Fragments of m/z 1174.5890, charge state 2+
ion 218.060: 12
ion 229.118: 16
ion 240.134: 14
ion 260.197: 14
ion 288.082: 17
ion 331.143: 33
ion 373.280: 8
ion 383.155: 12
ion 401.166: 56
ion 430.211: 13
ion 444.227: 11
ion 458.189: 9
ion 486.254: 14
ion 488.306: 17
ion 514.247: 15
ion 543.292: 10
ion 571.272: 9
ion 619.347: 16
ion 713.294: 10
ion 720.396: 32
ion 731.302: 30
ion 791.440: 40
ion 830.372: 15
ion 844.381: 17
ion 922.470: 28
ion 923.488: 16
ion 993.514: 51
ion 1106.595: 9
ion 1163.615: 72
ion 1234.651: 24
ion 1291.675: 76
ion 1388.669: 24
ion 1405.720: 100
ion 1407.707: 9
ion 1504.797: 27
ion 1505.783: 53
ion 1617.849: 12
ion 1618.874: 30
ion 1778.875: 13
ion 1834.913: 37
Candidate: LDGDIGC[Carbamidomethyl]LVNGAGLAMATMDIIK
Chance of being right: 99%
Other candidates: none found
Elemental formula: C99H170N26O33S3
Calculated mass: 2347.1586 Da
Protein: Succinate--CoA ligase [ADP-forming] subunit beta, mitochondrial (SMACR_00014, A0A8S8ZFW9)
Protein positions: 298-320
Species: Sordaria macrospora
Neutral mass: 2347.163 Da
Peaks accounted for:
ion 218.060: 12 "internal-GC[Carbamidomethyl]"
ion 229.118: 16 "b2"
ion 240.134: 14 "?"
ion 260.197: 14 "y2"
ion 288.082: 17 "internal-DGD"
ion 331.143: 33 "internal-IGC[Carbamidomethyl]"
ion 373.280: 8 "y3"
ion 383.155: 12 "b4-H2O"
ion 401.166: 56 "b4"
ion 430.211: 13 "internal-GC[Carbamidomethyl]LV"
ion 444.227: 11 "internal-IGC[Carbamidomethyl]L"
ion 458.189: 9 "?"
ion 486.254: 14 "a5"
ion 488.306: 17 "y4"
ion 514.247: 15 "b5"
ion 543.292: 10 "?"
ion 571.272: 9 "b6"
ion 619.347: 16 "y5"
ion 713.294: 10 "b7-H2O"
ion 720.396: 32 "y6"
ion 731.302: 30 "b7"
ion 791.440: 40 "y7"
ion 830.372: 15 "?"
ion 844.381: 17 "b8"
ion 922.470: 28 "y8"
ion 923.488: 16 "?"
ion 993.514: 51 "y9"
ion 1106.595: 9 "y10"
ion 1163.615: 72 "y11"
ion 1234.651: 24 "y12"
ion 1291.675: 76 "y13"
ion 1388.669: 24 "?"
ion 1405.720: 100 "y14"
ion 1407.707: 9 "?"
ion 1504.797: 27 "y15"
ion 1505.783: 53 "?"
ion 1617.849: 12 "y16"
ion 1618.874: 30 "?"
ion 1778.875: 13 "?"
ion 1834.913: 37 "y18"

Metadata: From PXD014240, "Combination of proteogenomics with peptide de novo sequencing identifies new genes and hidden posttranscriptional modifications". The sample comes from Sordaria macrospora. The sample: strain: R19027 (wild type); genotype: wild type; genome: PRJNA391581; material: mycelium; time: 7 days; medium: BMM liquid medium; method: trypsin digestion, pH 8. Enzyme used for proteolysis: trypsin.